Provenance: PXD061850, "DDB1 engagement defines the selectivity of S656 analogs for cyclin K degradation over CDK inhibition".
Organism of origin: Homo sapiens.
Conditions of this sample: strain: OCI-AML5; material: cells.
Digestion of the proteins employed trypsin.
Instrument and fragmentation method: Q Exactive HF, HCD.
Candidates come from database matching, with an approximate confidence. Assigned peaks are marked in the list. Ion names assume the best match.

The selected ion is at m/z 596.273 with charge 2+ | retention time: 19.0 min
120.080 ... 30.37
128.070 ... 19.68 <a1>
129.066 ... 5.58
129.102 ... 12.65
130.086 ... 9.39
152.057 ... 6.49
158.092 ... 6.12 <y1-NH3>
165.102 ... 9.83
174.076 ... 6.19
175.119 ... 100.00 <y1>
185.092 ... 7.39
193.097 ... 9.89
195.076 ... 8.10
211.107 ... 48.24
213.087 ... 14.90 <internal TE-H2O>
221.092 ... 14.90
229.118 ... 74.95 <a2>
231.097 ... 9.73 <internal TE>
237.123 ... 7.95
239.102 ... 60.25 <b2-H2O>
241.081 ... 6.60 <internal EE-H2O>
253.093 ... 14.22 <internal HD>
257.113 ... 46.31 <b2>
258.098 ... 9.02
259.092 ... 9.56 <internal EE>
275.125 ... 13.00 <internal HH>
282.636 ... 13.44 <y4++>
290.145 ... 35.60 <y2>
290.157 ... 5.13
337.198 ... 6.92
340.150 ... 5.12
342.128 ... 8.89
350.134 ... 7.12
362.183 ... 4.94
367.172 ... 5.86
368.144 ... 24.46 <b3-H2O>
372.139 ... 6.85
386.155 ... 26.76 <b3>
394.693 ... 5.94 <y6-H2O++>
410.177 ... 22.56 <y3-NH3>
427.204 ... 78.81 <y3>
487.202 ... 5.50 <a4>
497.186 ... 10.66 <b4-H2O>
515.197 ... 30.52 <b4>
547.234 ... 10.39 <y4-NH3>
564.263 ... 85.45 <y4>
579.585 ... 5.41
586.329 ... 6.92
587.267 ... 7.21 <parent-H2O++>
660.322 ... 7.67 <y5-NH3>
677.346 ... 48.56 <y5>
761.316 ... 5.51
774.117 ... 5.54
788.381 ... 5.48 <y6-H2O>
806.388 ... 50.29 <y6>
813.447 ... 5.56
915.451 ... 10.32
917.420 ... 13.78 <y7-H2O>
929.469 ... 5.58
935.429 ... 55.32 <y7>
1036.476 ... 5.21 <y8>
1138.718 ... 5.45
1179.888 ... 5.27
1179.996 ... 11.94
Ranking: {"(+26)-ETEELHHDR": "fairly high, 90%"}
Modifications: an acetaldehyde adduct on the N-terminus | Calculated monoisotopic mass: 1190.5316 Da | Taxon: Homo sapiens | Stretches of unproven order: none